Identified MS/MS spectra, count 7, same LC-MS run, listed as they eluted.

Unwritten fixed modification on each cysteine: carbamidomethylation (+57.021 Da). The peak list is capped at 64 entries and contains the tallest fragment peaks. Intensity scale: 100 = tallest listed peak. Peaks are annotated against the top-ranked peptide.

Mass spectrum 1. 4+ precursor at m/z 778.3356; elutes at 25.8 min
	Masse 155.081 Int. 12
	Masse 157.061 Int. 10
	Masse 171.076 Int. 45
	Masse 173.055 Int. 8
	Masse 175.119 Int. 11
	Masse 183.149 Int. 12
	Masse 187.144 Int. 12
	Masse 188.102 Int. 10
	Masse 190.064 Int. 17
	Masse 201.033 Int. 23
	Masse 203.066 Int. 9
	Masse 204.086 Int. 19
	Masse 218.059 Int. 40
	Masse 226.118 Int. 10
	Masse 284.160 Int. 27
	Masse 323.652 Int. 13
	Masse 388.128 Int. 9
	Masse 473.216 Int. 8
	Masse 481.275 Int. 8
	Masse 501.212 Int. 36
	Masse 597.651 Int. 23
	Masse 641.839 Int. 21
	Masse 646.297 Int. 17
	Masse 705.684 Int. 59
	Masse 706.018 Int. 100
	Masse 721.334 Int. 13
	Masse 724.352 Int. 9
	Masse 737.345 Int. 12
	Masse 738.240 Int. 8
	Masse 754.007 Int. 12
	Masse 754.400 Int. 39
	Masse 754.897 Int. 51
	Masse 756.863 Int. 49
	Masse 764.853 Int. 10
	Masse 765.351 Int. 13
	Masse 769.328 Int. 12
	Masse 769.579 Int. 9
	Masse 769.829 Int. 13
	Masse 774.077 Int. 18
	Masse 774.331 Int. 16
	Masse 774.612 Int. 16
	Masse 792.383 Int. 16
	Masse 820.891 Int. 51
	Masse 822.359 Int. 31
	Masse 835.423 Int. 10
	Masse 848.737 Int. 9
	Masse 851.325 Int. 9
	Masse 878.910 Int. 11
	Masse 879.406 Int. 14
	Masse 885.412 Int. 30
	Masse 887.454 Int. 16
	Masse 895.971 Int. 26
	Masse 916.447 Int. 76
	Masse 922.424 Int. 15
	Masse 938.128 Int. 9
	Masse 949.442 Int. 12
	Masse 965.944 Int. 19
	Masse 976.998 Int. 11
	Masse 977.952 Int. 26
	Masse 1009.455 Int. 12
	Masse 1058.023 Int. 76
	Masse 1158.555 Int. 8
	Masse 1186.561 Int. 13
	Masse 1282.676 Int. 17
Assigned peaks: b2 at 203.066, y13++ at 721.334, b6 at 738.240, y21+++ at 754.007, y14++ at 764.853, y14++ iso1 at 765.351, precursor-NH3++++ at 774.077, precursor-NH3++++ iso1 at 774.331, y15++ at 822.359, b7 at 851.325, y16++ at 878.910, y16++ iso1 at 879.406, y17++ at 922.424, y18++ at 965.944, y19++ at 1009.455
Candidate sequences:
1. SDSDM(+15.99)WINQSSSLDSSTSSQEHLNHSSK (prob. 90%)
Modifications: oxidation on M5
Calculated monoisotopic mass: 3109.3167 Da
Precursor neutral mass: 3109.313 Da

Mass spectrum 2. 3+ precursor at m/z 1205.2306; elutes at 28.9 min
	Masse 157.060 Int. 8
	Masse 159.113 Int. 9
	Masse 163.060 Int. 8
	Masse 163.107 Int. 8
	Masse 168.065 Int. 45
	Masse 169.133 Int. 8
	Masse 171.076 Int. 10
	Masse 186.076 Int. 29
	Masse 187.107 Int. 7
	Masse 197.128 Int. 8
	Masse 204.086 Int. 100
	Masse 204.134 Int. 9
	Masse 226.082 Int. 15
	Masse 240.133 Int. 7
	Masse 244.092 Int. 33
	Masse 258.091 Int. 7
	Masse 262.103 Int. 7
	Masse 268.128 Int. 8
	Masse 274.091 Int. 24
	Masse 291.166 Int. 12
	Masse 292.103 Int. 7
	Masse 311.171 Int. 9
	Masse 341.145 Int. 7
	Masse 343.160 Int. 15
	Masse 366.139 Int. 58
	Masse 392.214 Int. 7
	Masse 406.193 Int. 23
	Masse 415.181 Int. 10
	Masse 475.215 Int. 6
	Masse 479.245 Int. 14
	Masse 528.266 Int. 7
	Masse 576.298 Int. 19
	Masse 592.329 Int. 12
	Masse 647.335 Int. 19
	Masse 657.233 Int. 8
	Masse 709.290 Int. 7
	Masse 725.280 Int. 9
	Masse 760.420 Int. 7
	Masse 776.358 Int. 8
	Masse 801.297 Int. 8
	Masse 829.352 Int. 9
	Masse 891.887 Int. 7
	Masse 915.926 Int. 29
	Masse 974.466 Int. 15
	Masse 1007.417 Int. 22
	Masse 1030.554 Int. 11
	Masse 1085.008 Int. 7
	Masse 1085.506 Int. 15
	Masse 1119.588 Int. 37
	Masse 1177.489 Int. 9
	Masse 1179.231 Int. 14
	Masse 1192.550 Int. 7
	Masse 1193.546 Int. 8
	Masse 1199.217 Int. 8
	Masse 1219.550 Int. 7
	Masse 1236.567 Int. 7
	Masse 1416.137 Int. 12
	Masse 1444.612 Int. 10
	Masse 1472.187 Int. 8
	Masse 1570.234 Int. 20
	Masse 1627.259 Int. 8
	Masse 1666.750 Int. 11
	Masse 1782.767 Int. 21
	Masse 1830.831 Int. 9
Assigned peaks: b2-H2O at 157.060, y2-NH3 at 187.107, y2 at 204.134, b3-H2O at 244.092, b3 at 262.103, y3 at 291.166, int. VNP at 311.171, b4-H2O at 343.160, y4 at 392.214, int. PTSE at 415.181, b5 at 475.215, y5 at 479.245, int. PTSEI at 528.266, y6 at 592.329, y18++ at 974.466, y11 at 1119.588, precursor-H2O+++ at 1199.217, y27++ at 1472.187, y29++ at 1570.234, y30++ at 1627.259, b16 at 1666.750
Candidate sequences:
1. SSSVNPVLEETHEGEAPGCEEQKPTSEILSTSGK (prob. 90%)
Modifications: only the fixed ones
Calculated monoisotopic mass: 3612.6737 Da
Precursor neutral mass: 3612.670 Da

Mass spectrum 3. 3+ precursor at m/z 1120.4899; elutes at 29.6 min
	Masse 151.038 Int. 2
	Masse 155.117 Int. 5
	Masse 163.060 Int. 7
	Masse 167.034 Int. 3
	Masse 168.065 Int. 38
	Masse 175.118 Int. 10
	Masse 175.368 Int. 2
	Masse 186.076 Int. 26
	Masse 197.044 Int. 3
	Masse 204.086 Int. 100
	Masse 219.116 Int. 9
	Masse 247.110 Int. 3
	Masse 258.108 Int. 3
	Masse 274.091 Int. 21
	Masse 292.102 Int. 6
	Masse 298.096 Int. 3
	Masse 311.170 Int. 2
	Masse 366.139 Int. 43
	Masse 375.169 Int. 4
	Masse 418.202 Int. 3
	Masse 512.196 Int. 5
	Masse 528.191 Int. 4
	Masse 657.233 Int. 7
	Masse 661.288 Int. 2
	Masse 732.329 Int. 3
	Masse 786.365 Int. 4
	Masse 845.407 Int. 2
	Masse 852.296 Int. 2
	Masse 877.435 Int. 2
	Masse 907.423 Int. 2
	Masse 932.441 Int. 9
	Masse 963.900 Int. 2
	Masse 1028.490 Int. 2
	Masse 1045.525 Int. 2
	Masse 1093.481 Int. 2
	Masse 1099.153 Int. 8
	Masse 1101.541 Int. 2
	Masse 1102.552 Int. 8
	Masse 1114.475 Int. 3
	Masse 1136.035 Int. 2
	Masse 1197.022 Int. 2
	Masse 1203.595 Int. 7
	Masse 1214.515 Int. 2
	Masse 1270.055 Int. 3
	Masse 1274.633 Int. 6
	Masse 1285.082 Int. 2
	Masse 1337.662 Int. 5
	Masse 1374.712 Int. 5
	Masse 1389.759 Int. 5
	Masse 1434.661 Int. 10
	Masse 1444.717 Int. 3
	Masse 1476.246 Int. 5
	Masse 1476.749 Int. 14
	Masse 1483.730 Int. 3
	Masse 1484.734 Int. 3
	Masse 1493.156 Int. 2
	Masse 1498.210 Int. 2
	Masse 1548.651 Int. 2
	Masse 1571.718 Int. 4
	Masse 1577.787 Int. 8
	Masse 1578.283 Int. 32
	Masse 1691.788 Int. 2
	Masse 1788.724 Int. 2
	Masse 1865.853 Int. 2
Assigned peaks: y1 at 175.118, a2 at 219.116, b2 at 247.110, b3-CH4SO at 311.170, b3 at 375.169, y3 at 418.202, y5 at 661.288, y6 at 732.329, y14++ at 786.365, y7 at 845.407, y16++ at 907.423, y8 at 932.441, y18++ at 1028.490, y9 at 1045.525, precursor-CH4SO+++ at 1099.153, y10 at 1102.552, precursor-H2O+++ at 1114.475, y20++ at 1136.035, y11 at 1203.595, b20++ at 1214.515, y12 at 1274.633, y13 at 1434.661, y25++ at 1493.156, y26-NH3++ at 1548.651, y14 at 1571.718, b14 at 1788.724
Candidate sequences:
1. M(+15.99)VQEQCCHSQLEELHCATGISLANEQDR (prob. 99%)
Modifications: oxidation on M1
Calculated monoisotopic mass: 3358.4435 Da
Precursor neutral mass: 3358.448 Da

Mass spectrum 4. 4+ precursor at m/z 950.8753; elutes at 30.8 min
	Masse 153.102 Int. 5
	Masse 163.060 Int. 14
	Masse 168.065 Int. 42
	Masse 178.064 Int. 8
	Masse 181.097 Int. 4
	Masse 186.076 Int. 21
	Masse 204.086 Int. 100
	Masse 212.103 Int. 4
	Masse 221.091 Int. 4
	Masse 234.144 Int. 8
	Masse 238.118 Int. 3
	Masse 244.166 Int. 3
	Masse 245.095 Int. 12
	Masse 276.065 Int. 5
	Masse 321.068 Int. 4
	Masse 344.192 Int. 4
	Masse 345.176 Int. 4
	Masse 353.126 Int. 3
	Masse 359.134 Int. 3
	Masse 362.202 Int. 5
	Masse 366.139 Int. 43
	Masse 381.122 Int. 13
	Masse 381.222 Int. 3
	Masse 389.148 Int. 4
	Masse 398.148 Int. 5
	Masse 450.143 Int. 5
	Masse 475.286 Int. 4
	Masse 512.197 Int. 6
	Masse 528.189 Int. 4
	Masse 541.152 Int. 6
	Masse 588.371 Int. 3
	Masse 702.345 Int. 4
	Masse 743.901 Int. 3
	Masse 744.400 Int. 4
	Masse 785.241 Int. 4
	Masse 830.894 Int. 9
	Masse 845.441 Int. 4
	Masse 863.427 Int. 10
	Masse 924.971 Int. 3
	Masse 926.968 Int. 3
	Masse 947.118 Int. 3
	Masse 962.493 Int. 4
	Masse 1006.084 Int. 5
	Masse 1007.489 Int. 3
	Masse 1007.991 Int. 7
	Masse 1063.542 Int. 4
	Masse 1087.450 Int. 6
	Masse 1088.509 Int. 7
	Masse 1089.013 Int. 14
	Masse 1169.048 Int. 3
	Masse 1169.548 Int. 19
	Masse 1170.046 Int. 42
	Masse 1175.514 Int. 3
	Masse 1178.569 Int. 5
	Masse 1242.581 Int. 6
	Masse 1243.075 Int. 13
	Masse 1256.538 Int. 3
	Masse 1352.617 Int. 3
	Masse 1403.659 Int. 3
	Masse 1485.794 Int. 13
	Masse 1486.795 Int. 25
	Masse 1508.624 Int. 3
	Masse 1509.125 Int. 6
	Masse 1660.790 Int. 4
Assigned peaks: b2 at 221.091, y2 at 234.144, y3-H2O at 344.192, y3-NH3 at 345.176, a3 at 353.126, y3 at 362.202, b3 at 381.122, y4 at 475.286, b4 at 541.152, y5 at 588.371, y12++ at 702.345, b6 at 785.241, y7 at 863.427, y8 at 962.493, y25+++ at 1006.084, y9 at 1063.542, y27+++ at 1087.450, y10 at 1178.569, y25++ at 1508.624, y25++ iso1 at 1509.125
Candidate sequences:
1. YGCCPM(+15.99)PNATCCSDHLHCCPQDTVCDLIQSK (prob. 90%)
Modifications: oxidation on M6
Calculated monoisotopic mass: 3799.4744 Da
Precursor neutral mass: 3799.472 Da

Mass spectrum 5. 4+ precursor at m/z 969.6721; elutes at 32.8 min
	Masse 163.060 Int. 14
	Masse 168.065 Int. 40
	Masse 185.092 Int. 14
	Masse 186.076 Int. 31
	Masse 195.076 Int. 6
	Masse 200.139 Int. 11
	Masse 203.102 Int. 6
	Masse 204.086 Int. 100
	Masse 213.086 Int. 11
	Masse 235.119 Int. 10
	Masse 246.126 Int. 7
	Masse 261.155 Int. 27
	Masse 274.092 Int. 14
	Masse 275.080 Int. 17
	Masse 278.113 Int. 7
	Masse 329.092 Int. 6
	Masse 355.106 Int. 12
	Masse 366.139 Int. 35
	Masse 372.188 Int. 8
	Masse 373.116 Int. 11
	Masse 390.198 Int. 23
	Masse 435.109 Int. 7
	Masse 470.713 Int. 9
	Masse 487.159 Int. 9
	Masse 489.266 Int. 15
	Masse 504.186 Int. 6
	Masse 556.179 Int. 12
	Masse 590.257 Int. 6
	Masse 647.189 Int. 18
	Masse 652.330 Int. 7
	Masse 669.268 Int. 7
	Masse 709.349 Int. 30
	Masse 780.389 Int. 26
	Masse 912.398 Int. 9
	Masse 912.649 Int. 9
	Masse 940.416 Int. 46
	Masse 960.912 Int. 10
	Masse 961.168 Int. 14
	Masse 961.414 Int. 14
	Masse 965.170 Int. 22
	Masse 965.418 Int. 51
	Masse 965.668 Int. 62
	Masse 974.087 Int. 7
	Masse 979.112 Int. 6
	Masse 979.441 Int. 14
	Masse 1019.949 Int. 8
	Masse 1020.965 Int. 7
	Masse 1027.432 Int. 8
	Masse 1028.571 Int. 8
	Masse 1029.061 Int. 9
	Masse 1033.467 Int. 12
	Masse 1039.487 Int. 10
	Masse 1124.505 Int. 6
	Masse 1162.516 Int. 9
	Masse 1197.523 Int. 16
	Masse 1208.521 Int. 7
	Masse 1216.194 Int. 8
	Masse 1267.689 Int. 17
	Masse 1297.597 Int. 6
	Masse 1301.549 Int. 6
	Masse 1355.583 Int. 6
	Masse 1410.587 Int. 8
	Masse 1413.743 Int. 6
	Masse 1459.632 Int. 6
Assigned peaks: int. AK at 200.139, a2 at 203.102, b2-H2O at 213.086, int. PH at 235.119, y3 at 261.155, int. CN at 275.080, int. YN at 278.113, y4-H2O at 372.188, b3-H2O at 373.116, y4 at 390.198, int. CNC at 435.109, y9++ at 470.713, b4-H2O at 487.159, y5 at 489.266, int. PEEPH at 590.257, b5-H2O at 647.189, y6 at 652.330, y7 at 709.349, y8 at 780.389, y9 at 940.416, precursor-H2O++++ at 965.170, precursor-NH3++++ at 965.418, precursor-NH3++++ iso1 at 965.668, y26+++ at 979.112, y26+++ iso1 at 979.441, y18++ at 1019.949, b17-H2O++ at 1027.432, y27+++ at 1033.467, y10 at 1039.487, y29+++ at 1124.505, y30+++ at 1162.516, y21++ at 1197.523, y12 at 1301.549, b23-NH3++ at 1410.587, b24-H2O++ at 1459.632
Candidate sequences:
1. ETCNCLYNIDAKPEEPHFVQEDM(+15.99)VCAGYVEGGK (prob. 90%)
Modifications: oxidation on M23
Calculated monoisotopic mass: 3874.6583 Da
Precursor neutral mass: 3874.659 Da

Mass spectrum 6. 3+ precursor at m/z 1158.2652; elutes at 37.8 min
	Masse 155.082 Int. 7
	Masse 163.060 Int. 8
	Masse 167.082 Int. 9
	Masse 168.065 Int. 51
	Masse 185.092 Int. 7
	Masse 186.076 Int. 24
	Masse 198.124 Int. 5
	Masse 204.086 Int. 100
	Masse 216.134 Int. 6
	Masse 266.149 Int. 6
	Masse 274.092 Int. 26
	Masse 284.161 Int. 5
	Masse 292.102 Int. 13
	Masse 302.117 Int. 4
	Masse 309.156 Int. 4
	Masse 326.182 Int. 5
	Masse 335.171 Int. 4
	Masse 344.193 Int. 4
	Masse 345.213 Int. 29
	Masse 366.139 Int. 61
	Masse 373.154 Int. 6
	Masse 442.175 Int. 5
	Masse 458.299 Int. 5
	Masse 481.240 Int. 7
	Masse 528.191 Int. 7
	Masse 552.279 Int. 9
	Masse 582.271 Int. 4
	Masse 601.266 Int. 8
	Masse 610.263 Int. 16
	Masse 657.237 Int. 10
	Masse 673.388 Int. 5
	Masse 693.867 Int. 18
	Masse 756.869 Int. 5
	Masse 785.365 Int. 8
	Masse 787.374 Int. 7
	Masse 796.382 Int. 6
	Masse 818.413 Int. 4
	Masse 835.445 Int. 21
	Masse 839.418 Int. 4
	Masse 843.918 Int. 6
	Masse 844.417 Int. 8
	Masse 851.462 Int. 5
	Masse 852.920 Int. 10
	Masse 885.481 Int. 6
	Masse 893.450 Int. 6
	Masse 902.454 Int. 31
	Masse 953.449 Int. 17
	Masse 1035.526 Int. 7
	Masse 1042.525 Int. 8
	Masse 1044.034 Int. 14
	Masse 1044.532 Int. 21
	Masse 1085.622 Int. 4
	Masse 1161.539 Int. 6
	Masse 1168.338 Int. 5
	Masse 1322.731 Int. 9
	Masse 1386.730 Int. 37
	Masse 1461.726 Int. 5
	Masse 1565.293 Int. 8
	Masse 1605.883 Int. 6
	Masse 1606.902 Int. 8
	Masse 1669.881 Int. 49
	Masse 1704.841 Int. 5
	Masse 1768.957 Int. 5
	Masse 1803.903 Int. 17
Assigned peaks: int. PAP at 266.149, int. VPS at 284.161, int. PGM(+15.99) at 302.117, b4-H2O at 326.182, b4 at 344.193, y3 at 345.213, int. PGM(+15.99)A at 373.154, int. PPSC at 442.175, y4 at 458.299, int. PGPTGA at 481.240, int. PGM(+15.99)ALD at 601.266, int. PPSCPA at 610.263, y6 at 673.388, y13++ at 693.867, b8 at 785.365, b18-H2O++ at 787.374, b18++ at 796.382, y16++ at 835.445, b19-H2O++ at 843.918, b19-NH3++ at 844.417, b19++ at 852.920, b20-H2O++ at 893.450, b20++ at 902.454, b10 at 953.449, b23-NH3++ at 1035.526, b23++ at 1044.034, b23++ iso1 at 1044.532, y10 at 1085.622, y13-CH4SO at 1322.731, y13 at 1386.730, y32++ at 1565.293, y16-CH4SO at 1605.883, y16 at 1669.881, b19 at 1704.841, y17 at 1768.957, b20 at 1803.903
Candidate sequences:
1. AGSKPPSCPAPGPTGAASIVPSVPGM(+15.99)ALDLSQIPTK (prob. 90%)
Modifications: oxidation on M26
Calculated monoisotopic mass: 3471.7742 Da
Precursor neutral mass: 3471.774 Da

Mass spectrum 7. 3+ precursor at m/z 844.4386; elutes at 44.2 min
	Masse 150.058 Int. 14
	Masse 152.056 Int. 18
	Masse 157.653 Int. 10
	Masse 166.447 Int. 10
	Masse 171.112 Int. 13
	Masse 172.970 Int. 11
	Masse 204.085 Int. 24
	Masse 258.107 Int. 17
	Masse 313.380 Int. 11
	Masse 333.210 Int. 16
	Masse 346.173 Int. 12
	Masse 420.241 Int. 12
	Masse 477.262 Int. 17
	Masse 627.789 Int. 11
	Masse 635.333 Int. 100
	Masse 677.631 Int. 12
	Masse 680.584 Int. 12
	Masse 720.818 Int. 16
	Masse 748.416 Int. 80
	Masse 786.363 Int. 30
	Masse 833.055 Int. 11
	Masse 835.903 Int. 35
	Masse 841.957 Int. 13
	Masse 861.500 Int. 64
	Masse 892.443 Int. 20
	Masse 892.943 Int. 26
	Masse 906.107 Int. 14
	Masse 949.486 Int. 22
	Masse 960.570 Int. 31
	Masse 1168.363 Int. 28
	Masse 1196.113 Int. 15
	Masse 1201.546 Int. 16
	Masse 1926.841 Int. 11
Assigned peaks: int. GL at 171.112, b3 at 258.107, y3 at 333.210, int. PTF at 346.173, y4 at 420.241, y5 at 477.262, y7 at 635.333, b15-H2O++ at 720.818, y8 at 748.416, b16++ at 786.363, b17++ at 835.903, y9 at 861.500, b18++ at 892.443, b18++ iso1 at 892.943, y10 at 960.570
Candidate sequences:
1. AADPTFVMGHAMATGLVLIGTGSSVK (prob. 90%)
Modifications: none
Calculated monoisotopic mass: 2530.2924 Da
Precursor neutral mass: 2530.294 Da

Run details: Cleavage enzyme: trypsin. Dissociation method: HCD.